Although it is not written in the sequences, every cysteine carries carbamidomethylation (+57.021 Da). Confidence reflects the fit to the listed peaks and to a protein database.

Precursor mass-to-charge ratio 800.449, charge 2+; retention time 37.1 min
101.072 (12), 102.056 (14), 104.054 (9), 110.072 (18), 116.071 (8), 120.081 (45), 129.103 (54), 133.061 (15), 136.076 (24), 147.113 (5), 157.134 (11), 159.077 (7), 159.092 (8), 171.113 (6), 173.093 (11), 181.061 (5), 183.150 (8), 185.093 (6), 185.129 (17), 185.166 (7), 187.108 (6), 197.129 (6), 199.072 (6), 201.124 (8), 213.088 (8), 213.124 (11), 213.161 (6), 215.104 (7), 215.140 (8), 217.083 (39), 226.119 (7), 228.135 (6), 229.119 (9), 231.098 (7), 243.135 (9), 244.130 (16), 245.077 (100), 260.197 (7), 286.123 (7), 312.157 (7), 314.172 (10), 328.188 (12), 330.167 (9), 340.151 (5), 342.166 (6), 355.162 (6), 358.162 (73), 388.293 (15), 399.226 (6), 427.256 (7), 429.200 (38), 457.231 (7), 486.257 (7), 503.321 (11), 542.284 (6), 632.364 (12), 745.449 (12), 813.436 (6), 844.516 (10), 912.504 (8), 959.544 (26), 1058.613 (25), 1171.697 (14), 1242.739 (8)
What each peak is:
- y1, 147.113
- y2, 260.197
- y3, 388.293
- y4, 503.321
- y5, 632.364
- y6, 745.449
- y7, 844.516
- y8, 959.544
- y9, 1058.613
- y10, 1171.697
- y11, 1242.739
- b2, 245.077
- b3, 358.162
- b4, 429.200
- b5, 542.284
- y1-H2O, 129.103
- b3-H2O, 340.151
- a2, 217.083
- a3, 330.167
- int. LA-CO, 157.134
- int. LA, 185.129
- int. LV-CO, 185.166
- int. VD-CO, 187.108
- int. LV, 213.161
- int. VD, 215.104
- int. EL-CO, 215.140
- int. EL, 243.135
- int. DK, 244.130
- int. ELA, 314.172
- int. LVD, 328.188
- int. ALVD, 399.226
- int. ELAL, 427.256
- int. DVLE, 457.231
- int. LEDK, 486.257
- E immonium, 102.056
ID: DELALVDVLEDKLK
Chance of being right: 0.50
Alternatives: DELALVDVIEDKLK 0.50
Observed mass: 1598.883 Da

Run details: The material is from Homo sapiens. The method of fragmentation was HCD.